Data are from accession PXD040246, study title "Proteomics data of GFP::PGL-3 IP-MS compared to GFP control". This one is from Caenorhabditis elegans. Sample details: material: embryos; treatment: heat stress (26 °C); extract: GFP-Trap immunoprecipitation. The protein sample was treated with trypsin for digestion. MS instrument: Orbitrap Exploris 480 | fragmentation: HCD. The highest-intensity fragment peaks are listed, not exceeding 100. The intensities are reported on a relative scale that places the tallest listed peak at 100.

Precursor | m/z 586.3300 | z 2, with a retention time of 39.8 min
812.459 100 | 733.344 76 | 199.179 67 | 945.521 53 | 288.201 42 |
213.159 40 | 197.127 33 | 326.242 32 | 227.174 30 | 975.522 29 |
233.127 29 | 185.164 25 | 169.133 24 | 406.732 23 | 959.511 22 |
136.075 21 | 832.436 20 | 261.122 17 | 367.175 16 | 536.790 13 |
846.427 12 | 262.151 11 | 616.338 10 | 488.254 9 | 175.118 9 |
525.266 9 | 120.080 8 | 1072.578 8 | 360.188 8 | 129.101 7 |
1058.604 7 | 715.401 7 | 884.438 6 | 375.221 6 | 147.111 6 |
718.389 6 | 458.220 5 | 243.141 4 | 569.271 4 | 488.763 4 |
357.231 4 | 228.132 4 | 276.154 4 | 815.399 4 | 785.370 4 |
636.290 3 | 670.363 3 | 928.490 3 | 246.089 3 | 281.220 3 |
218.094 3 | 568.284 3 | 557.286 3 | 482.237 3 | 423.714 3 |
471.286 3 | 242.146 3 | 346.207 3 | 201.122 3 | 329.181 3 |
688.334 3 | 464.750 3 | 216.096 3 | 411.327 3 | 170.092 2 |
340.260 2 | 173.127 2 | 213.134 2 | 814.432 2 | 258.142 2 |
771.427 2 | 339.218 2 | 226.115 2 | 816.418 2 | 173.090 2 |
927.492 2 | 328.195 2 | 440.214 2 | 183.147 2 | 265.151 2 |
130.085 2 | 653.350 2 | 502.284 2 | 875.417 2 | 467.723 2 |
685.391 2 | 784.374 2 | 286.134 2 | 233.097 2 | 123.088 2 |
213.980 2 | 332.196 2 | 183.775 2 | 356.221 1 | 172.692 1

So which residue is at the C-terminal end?
R, that is, arginine.

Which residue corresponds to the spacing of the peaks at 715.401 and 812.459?
For a gap of 97.058, the match is proline (P), with residue mass 97.053.

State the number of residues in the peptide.
10 residues in total.

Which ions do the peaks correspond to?
175.118 [y1 +R], 288.201 [y2 +I], 616.338 [y5 +NVD], 715.401 [y6 +V], 812.459 [y7 +P], 406.732 [y7 2+], 975.522 [y8 +Y], 1072.578 [y9 +P], 536.790 [y9 2+], 197.127 [b2 +VP], 360.188 [b3 +Y], 884.438 [b8], 169.133 [a2], 332.196 [a3], 525.266 [int(PVNVD)], 136.075 [Imm-Y]

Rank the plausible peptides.
  VPYPVNVDIR (confidence 99%)

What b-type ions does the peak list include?
b2, b3 and b8.

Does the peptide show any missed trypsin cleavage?
None.

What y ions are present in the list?
y1, y2, y5, y6, y7, y8 and y9.